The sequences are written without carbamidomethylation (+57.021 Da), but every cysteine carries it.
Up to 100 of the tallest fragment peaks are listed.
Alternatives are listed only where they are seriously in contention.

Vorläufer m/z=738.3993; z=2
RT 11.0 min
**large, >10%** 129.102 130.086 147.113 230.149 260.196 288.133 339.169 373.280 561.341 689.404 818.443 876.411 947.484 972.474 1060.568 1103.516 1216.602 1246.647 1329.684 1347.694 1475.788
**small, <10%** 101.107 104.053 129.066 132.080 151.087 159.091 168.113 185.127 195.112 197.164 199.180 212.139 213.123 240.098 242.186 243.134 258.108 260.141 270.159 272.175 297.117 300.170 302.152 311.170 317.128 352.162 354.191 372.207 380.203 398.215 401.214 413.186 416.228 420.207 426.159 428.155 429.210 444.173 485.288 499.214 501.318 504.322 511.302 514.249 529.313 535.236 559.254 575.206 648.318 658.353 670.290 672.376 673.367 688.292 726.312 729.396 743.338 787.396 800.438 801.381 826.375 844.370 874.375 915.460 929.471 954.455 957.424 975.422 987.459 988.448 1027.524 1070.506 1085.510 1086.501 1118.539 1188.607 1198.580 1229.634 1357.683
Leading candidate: KTWLEEQGMILK - confident
Mods: none; Monoisotopic mass: 1474.7854 Da; Precursor error: -0.9 ppm; Share of listed intensity explained: 81%; Order not fixed by the main ion series: none
Assigned peaks:
ion	m/z
y(1)+	147.113
y(2)+	260.196
y(3)+	373.280
y(4)+	504.322
y(5)+	561.341
y(6)+	689.404
y(7)+	818.443
y(8)+	947.484
y(9)+	1060.568
y(10)+	1246.647
y(11)+	1347.694
b(2)+	230.149
b(3)+	416.228
b(4)+	529.313
b(5)+	658.353
b(6)+	787.396
b(7)+	915.460
b(8)+	972.474
b(9)+	1103.516
b(10)+	1216.602
b(11)+	1329.684
y(1)-H2O+	129.102
y(1)-NH3+	130.086
y(2)-H2O+	242.186
y(6)-NH3+	672.376
y(7)-H2O+	800.438
y(7)-NH3++	401.214
y(8)-H2O+	929.471
b(2)-H2O+	212.139
b(2)-NH3+	213.123
b(3)-H2O+	398.215
b(4)-H2O+	511.302
b(9)-H2O+	1085.510
b(10)-H2O+	1198.580
a(1)+	101.107
a(4)+	501.318
a(10)+	1188.607
precursor-H2O++	729.396
precursor+	1475.788
int. EQ-H2O	240.098
int. LE	243.134
int. EQ	258.108
int. TW-CO	260.141
int. WL-CO	272.175
int. TW	288.133
int. WL	300.170
int. GMI	302.152
int. QGM	317.128
int. WLE	429.210
int. EEQG	444.173
imm(M)	104.053
imm(W)	159.091

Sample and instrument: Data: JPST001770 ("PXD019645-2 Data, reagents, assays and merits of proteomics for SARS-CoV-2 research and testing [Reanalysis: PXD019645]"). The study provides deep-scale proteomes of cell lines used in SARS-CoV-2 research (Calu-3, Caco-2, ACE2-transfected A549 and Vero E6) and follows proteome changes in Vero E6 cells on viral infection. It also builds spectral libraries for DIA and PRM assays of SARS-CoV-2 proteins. Digestion was done with trypsin. Measured on Orbitrap Fusion Lumos.